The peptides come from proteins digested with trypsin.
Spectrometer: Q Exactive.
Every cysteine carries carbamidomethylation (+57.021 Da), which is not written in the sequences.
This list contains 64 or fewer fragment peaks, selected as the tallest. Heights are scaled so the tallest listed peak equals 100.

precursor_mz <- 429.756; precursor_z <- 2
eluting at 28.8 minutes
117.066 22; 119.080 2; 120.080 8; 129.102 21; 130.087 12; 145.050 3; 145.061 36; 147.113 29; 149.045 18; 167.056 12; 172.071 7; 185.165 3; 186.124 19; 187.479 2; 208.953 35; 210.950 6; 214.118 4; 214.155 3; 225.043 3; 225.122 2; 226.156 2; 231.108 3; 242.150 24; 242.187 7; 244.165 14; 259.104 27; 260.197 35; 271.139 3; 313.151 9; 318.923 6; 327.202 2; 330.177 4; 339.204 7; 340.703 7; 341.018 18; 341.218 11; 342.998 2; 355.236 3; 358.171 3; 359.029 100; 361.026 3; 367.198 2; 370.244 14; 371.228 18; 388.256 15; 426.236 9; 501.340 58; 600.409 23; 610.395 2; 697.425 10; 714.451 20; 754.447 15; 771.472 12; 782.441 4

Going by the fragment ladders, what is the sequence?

The precursor at m/z 429.756 with charge 2+ has a neutral mass of 857.497 Da.

y fragments, read from the C-terminus, starting with one water and one proton (19.018):
y1 147.113: +128.095 = K
y2 260.197: +113.084 = L/I
y3 388.256: +128.059 = Q
y4 501.340: +113.084 = L/I
y5 600.409: +99.069 = V
y6 714.451: +114.042 = N
y7 771.472: +57.021 = G
From the last y ion to the intact peptide (MH+): 87.03 = S

b series read N-terminus first; origin at a proton (1.007):
b2 145.061: +144.054 = perhaps G + S (order unknown)
b3 259.104: +114.043 = N
b4 358.171: +99.067 = V

We match the spectrum to SGNVLQLK, calculated mass 857.497 Da. The masses do not tell L from I, so that choice is not read from the ladders.

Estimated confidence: 0.99
Peaks accounted for: y_1 147.113 | y_2 260.197 | y_3 388.256 | y_4 501.340 | y_5 600.409 | y_6 714.451 | y_7 771.472 | b_2 145.061 | b_3 259.104 | b_4 358.171 | y_1-H2O 129.102 | y_1-NH3 130.087 | y_2-H2O 242.187 | y_3-H2O 370.244 | y_3-NH3 371.228 | y_6-NH3 697.425 | y_7-NH3 754.447 | a_2 117.066 | a_3 231.108 | a_4 330.177 | int. GN 172.071 | int. NV-CO 186.124 | int. NV 214.118 | int. LQ-CO 214.155 | int. LQ 242.150 | int. GNV 271.139 | int. NVL 327.202 | int. VLQ 341.218 | int. LQL 355.236